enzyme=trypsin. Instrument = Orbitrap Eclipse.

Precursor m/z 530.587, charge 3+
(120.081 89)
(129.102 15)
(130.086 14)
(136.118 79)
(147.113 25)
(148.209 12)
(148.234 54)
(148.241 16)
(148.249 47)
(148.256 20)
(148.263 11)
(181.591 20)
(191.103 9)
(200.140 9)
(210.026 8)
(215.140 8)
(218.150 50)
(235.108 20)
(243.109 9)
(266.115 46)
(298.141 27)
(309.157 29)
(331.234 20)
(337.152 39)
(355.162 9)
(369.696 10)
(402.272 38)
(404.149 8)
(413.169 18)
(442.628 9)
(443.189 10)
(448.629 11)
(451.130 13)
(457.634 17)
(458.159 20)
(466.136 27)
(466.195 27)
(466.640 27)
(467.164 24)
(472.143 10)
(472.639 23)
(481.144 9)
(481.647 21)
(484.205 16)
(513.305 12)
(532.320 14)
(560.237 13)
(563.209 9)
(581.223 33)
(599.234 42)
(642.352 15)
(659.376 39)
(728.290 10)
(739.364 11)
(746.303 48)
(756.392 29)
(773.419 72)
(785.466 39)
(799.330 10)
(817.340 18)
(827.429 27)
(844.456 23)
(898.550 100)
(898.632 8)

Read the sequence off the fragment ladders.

The 3+ precursor at m/z 530.587 corresponds to a neutral mass of 1588.739 Da.

The y-ion series, read from the C-terminus, with a start of 19.018 (water plus a proton):
y1 147.113: +128.095 = K
y2 218.150: +71.037 = A
y3 331.234: +113.084 = L/I
y4 402.272: +71.038 = A
y6 659.376: +257.104 = a gap that may be A + W, or E + Q (this step gives no order)
y7 773.419: +114.043 = N
y8 844.456: +71.037 = A
How far from the last y ion to MH+? 745.29 = a stretch of undetermined residues

From the N-terminus, the b series, with one proton (1.007) as its origin:
b 355.162: +354.155 = a stretch of undetermined residues
b 484.205: +129.043 = E
b 599.234: +115.029 = D
b 746.303: +147.069 = F
b 817.340: +71.037 = A

Sequence with mass gaps: <gap 354.155>EDFAN<gap 257.104>ALAK. Any L could be I.

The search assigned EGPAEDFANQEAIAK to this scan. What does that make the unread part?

The gap of 354.155 is EGPA, calculated 354.154.
The gap of 257.104 is QE, calculated 257.101.
The whole peptide comes to 1588.737 Da, against 1588.739 measured.

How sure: near certain
Peaks accounted for:
120.081  immonium F
129.102  y1-H2O+
130.086  y1-NH3+
147.113  y1+
200.140  y2-H2O+
218.150  y2+
243.109  internal-NQ
266.115  b3-H2O+
298.141  internal-PAE
331.234  y3+
337.152  b4-H2O+
355.162  b4+
402.272  y4+
413.169  internal-PAED
443.189  internal-ANQE
466.195  b5-H2O+
484.205  b5+
513.305  y5-H2O+
560.237  internal-PAEDF
581.223  b6-H2O+
599.234  b6+
642.352  y6-NH3+
659.376  y6+
728.290  b7-H2O+
746.303  b7+
756.392  y7-NH3+
773.419  y7+
799.330  b8-H2O+
817.340  b8+
827.429  y8-NH3+
844.456  y8+